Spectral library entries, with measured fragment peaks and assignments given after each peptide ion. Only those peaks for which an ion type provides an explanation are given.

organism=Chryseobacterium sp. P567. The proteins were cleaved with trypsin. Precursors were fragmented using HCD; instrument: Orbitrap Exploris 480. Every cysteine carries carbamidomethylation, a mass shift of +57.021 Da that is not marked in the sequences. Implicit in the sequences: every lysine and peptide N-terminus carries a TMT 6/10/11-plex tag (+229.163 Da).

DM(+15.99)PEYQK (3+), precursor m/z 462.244
* peak_mz = 136.076; i = 48; assignment = imm(Y)
* peak_mz = 199.108; i = 7; assignment = internal PE-CO
* peak_mz = 227.103; i = 11; assignment = internal PE
* peak_mz = 230.170; i = 22; assignment = intact tag
* peak_mz = 244.157; i = 4; assignment = y2-NH3^2+
* peak_mz = 345.197; i = 27; assignment = b1
* peak_mz = 376.276; i = 49; assignment = y1
* peak_mz = 428.234; i = 13; assignment = b2-CH4SO
* peak_mz = 440.911; i = 2; assignment = precursor-CH4SO^3+
* peak_mz = 486.325; i = 3; assignment = y2-H2O
* peak_mz = 487.307; i = 16; assignment = y2-NH3
* peak_mz = 492.232; i = 100; assignment = b2
* peak_mz = 504.334; i = 36; assignment = y2
* peak_mz = 650.372; i = 2; assignment = y3-NH3
* peak_mz = 654.329; i = 11; assignment = b4-CH4SO
* peak_mz = 667.397; i = 36; assignment = y3
* peak_mz = 690.332; i = 4; assignment = a4
* peak_mz = 718.327; i = 13; assignment = b4
* peak_mz = 778.430; i = 4; assignment = y4-H2O
* peak_mz = 796.439; i = 1; assignment = y4
* peak_mz = 881.391; i = 1; assignment = b5
Match confidence: high

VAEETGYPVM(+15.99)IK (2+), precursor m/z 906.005
* peak_mz = 136.076; i = 2; assignment = imm(Y)
* peak_mz = 230.170; i = 23; assignment = intact tag
* peak_mz = 301.244; i = 10; assignment = a1
* peak_mz = 329.239; i = 12; assignment = b1
* peak_mz = 344.164; i = 1; assignment = internal PVM(+15.99)
* peak_mz = 372.281; i = 1; assignment = a2
* peak_mz = 376.276; i = 16; assignment = y1
* peak_mz = 400.276; i = 7; assignment = b2
* peak_mz = 489.360; i = 5; assignment = y2
* peak_mz = 501.322; i = 2; assignment = a3
* peak_mz = 529.318; i = 9; assignment = b3
* peak_mz = 572.401; i = 8; assignment = y3-CH4SO
* peak_mz = 630.366; i = 3; assignment = a4
* peak_mz = 636.395; i = 3; assignment = y3
* peak_mz = 658.361; i = 10; assignment = b4
* peak_mz = 731.411; i = 2; assignment = a5
* peak_mz = 759.407; i = 6; assignment = b5
* peak_mz = 768.517; i = 21; assignment = y5-CH4SO
* peak_mz = 816.428; i = 13; assignment = b6
* peak_mz = 832.515; i = 7; assignment = y5
* peak_mz = 874.004; i = 100; assignment = precursor-CH4SO^2+
* peak_mz = 896.999; i = 2; assignment = precursor-H2O^2+
* peak_mz = 931.582; i = 3; assignment = y6-CH4SO
* peak_mz = 951.498; i = 12; assignment = a7
* peak_mz = 979.492; i = 22; assignment = b7
* peak_mz = 988.601; i = 4; assignment = y7-CH4SO
* peak_mz = 1052.603; i = 2; assignment = y7
* peak_mz = 1076.544; i = 2; assignment = b8
* peak_mz = 1089.649; i = 4; assignment = y8-CH4SO
* peak_mz = 1147.619; i = 4; assignment = a9
* peak_mz = 1153.649; i = 2; assignment = y8
* peak_mz = 1175.614; i = 5; assignment = b9
* peak_mz = 1218.696; i = 3; assignment = y9-CH4SO
* peak_mz = 1258.652; i = 3; assignment = b10-CH4SO
* peak_mz = 1282.688; i = 1; assignment = y9
* peak_mz = 1347.732; i = 2; assignment = y10-CH4SO
* peak_mz = 1371.737; i = 2; assignment = b11-CH4SO
* peak_mz = 1418.774; i = 5; assignment = y11-CH4SO
* peak_mz = 1482.768; i = 2; assignment = y11
Match confidence: high

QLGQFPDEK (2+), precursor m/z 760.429
* peak_mz = 230.170; i = 100; assignment = intact tag
* peak_mz = 330.234; i = 26; assignment = a1
* peak_mz = 358.229; i = 78; assignment = b1
* peak_mz = 376.276; i = 33; assignment = y1
* peak_mz = 443.318; i = 8; assignment = a2
* peak_mz = 471.313; i = 31; assignment = b2
* peak_mz = 487.308; i = 5; assignment = y2-H2O
* peak_mz = 505.318; i = 65; assignment = y2
* peak_mz = 528.334; i = 18; assignment = b3
* peak_mz = 620.339; i = 13; assignment = y3
* peak_mz = 628.397; i = 12; assignment = a4
* peak_mz = 656.393; i = 43; assignment = b4
* peak_mz = 717.397; i = 65; assignment = y4
* peak_mz = 751.921; i = 11; assignment = precursor-NH3^2+
* peak_mz = 775.465; i = 14; assignment = a5
* peak_mz = 803.460; i = 29; assignment = b5
* peak_mz = 864.465; i = 20; assignment = y5
* peak_mz = 865.468; i = 22; assignment = y5 isotope
* peak_mz = 1015.541; i = 15; assignment = b7
* peak_mz = 1049.546; i = 16; assignment = y7
* peak_mz = 1144.584; i = 4; assignment = b8
* peak_mz = 1162.629; i = 13; assignment = y8
Match confidence: high

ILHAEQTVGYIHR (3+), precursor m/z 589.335
* peak_mz = 110.071; i = 88; assignment = imm(H)
* peak_mz = 136.076; i = 4; assignment = imm(Y)
* peak_mz = 158.092; i = 3; assignment = y1-NH3
* peak_mz = 173.092; i = 3; assignment = internal AE-CO
* peak_mz = 175.119; i = 28; assignment = y1
* peak_mz = 201.087; i = 5; assignment = internal AE
* peak_mz = 209.103; i = 3; assignment = internal HA
* peak_mz = 230.170; i = 6; assignment = intact tag
* peak_mz = 251.150; i = 3; assignment = internal LH
* peak_mz = 295.151; i = 10; assignment = y2-NH3
* peak_mz = 297.202; i = 100; assignment = b3^2+
* peak_mz = 312.178; i = 9; assignment = y2
* peak_mz = 315.259; i = 6; assignment = a1
* peak_mz = 332.721; i = 32; assignment = b4^2+
* peak_mz = 343.254; i = 22; assignment = b1
* peak_mz = 397.242; i = 45; assignment = b5^2+
* peak_mz = 425.262; i = 9; assignment = y3
* peak_mz = 428.343; i = 3; assignment = a2
* peak_mz = 452.267; i = 2; assignment = b6-H2O^2+
* peak_mz = 456.338; i = 79; assignment = b2
* peak_mz = 461.271; i = 30; assignment = b6^2+
* peak_mz = 478.259; i = 3; assignment = y8-H2O^2+
* peak_mz = 502.790; i = 29; assignment = b7-H2O^2+
* peak_mz = 511.795; i = 8; assignment = b7^2+
* peak_mz = 565.402; i = 10; assignment = a3
* peak_mz = 583.333; i = 3; assignment = precursor-H2O^3+
* peak_mz = 593.397; i = 33; assignment = b3
* peak_mz = 628.320; i = 5; assignment = y5-NH3
* peak_mz = 645.346; i = 67; assignment = y5
* peak_mz = 664.434; i = 14; assignment = b4
* peak_mz = 727.388; i = 3; assignment = y6-NH3
* peak_mz = 744.415; i = 35; assignment = y6
* peak_mz = 765.482; i = 3; assignment = a5
* peak_mz = 793.476; i = 16; assignment = b5
* peak_mz = 827.451; i = 3; assignment = y7-H2O
* peak_mz = 828.436; i = 3; assignment = y7-NH3
* peak_mz = 845.461; i = 39; assignment = y7
* peak_mz = 955.512; i = 4; assignment = y8-H2O
* peak_mz = 956.495; i = 13; assignment = y8-NH3
* peak_mz = 973.520; i = 22; assignment = y8
* peak_mz = 1084.552; i = 4; assignment = y9-H2O
* peak_mz = 1102.563; i = 14; assignment = y9
* peak_mz = 1173.600; i = 6; assignment = y10
Match confidence: high